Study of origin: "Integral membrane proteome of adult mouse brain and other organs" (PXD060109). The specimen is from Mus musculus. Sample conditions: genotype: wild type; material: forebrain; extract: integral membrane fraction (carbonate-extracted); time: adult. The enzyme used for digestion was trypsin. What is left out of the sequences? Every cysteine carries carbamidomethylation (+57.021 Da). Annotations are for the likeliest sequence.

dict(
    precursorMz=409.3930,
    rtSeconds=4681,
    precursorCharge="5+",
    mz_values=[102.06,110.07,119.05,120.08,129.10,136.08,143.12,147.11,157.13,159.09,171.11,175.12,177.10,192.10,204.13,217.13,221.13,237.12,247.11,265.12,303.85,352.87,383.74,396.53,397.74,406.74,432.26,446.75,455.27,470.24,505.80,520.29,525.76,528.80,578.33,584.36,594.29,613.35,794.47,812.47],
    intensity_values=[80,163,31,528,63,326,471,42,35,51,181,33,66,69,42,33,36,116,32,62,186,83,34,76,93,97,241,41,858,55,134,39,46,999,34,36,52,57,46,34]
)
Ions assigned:
  147.11 y1 +K
  204.13 y2 +G
  470.24 y4 +HE
  525.76 y9++
  594.29 y10++ +H
  396.53 y10+++
  265.12 b2 +YT
  129.10 y1-H2O
  247.11 b2-H2O
  237.12 a2
  102.06 imm E
  110.07 imm H
  136.08 imm Y
  159.09 imm W
Top hit: YTYDEAIHSVAWHHEGK (confidence 90%)
Chemical formula: C93H127N25O28
Precursor mass error: +0.2 ppm
Matched intensity: 21%
Bond coverage: 6 of 16
Species: Mus musculus
Neutral mass: 2041.929 Da